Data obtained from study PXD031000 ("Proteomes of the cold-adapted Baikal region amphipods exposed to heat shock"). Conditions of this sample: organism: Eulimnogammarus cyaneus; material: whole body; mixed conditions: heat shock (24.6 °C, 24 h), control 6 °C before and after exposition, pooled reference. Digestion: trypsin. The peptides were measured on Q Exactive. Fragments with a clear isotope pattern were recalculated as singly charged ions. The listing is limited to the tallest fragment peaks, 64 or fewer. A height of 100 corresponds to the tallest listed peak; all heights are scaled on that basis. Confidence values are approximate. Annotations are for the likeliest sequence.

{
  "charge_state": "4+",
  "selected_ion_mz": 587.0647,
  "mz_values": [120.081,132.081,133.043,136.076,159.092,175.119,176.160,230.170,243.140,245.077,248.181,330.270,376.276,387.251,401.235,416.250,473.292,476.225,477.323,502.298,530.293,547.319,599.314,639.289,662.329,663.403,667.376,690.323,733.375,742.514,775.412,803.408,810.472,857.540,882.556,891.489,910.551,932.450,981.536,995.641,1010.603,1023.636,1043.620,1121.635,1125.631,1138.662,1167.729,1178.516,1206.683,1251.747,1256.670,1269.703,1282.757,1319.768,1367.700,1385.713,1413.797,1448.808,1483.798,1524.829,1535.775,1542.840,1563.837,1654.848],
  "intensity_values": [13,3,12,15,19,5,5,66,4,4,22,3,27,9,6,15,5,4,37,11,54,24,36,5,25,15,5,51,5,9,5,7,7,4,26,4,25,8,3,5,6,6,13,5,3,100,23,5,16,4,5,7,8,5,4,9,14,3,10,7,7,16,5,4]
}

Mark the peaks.
230.170 (whole tag) | 530.293 (b(2)) | 690.323 (b(3)) | 477.323 (y(2)) | 376.276 (y(1)) | 662.329 (a(3)) | 1167.729 (y(5)) | 159.092 (imm W) | 1542.840 (y(8)) | 663.403 (y(3)) | 416.250 (b(1)) | 1413.797 (y(7)) | 120.081 (imm F) | 133.043 (imm C(cam)) | 502.298 (a(2)) | 1282.757 (y(6)) | 932.450 (b(5)) | 803.408 (b(4)) | 810.472 (y(4)) | 1524.829 (y(8)-H2O) | 1535.775 (b(8)) | 473.292 (int(DK[+229.1629])) | 1178.516 (b(7)) | 733.375 (int(EMDK[+229.1629])) | 775.412 (a(4))

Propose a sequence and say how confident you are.
[+229.1629]-WNC[+57.0215]IEMDK[+229.1629]FWTK[+229.1629]
Confidence: 99%

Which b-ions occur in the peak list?
b1, b2, b3, b4, b5, b7 and b8.

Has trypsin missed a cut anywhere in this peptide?
Number missed: 1, directly after K8.

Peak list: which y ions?
y1, y2, y3, y4, y5, y6, y7 and y8.